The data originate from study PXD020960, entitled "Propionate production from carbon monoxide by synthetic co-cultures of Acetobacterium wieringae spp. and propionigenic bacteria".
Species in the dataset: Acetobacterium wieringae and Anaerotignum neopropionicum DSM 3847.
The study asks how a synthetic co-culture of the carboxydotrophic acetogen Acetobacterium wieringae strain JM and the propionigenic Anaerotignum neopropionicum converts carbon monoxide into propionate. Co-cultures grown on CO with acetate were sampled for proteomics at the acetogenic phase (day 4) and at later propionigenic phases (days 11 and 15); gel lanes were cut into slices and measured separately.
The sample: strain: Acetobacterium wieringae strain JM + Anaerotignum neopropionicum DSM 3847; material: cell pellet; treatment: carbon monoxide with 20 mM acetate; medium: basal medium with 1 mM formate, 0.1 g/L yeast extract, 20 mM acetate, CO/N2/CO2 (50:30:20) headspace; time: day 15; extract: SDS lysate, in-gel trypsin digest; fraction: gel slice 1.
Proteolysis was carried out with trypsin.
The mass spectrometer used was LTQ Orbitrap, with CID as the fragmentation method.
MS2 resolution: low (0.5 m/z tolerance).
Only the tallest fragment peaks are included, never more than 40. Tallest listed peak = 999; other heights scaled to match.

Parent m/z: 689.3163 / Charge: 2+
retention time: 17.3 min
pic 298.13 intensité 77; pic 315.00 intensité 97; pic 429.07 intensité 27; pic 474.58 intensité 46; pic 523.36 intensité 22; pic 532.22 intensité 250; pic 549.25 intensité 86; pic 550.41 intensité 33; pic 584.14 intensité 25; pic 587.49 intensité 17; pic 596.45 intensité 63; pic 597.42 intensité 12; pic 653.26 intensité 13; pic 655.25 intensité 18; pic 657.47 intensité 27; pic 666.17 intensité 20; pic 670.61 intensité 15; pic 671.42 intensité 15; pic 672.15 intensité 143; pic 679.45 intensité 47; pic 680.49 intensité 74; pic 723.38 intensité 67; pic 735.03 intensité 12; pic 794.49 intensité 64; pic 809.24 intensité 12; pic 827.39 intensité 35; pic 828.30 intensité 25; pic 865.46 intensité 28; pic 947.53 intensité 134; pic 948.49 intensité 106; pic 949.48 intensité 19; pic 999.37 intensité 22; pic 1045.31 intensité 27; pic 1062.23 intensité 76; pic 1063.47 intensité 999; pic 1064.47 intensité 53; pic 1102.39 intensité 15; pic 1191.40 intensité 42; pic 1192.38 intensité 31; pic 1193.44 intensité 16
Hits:
#1 WQPTAAGM(+15.99)NETR - 0.99
Modifications: oxidation on M8 | Elemental formula: C57H88N18O20S | Monoisotopic mass: 1376.6143 Da | Intensity explained: 66% | Bond coverage: 6 of 11 | Neutral mass: 1376.618 Da
Peak identities: y10 at 1063.47, y10(2+) at 532.22, b2 at 315.00, b2-17 at 298.13, p-18(2+) at 680.49, y6 at 723.38, y7 at 794.49, y11(2+) at 596.45, y10 isotope at 1064.47, y11 at 1191.40, y11 isotope at 1192.38, y8 at 865.46, b5 at 584.14, y10-18(2+) at 523.36, b6 at 655.25, b10 at 1102.39